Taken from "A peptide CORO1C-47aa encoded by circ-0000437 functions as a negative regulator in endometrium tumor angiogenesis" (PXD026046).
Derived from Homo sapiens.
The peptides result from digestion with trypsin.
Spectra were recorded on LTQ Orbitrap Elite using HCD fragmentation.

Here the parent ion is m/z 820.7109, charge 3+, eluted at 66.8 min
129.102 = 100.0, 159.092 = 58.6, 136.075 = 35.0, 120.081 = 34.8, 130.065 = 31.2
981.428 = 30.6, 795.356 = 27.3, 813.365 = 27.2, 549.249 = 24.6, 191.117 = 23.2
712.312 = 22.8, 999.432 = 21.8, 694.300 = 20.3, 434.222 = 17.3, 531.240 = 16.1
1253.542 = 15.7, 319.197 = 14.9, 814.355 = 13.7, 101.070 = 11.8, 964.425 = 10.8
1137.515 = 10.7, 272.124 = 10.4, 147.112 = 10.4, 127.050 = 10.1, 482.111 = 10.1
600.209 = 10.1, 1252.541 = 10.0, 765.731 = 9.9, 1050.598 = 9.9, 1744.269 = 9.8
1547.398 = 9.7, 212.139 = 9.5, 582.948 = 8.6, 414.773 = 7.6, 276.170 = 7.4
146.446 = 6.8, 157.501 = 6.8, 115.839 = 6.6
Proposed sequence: unidentified
Measured neutral mass: 2459.111 Da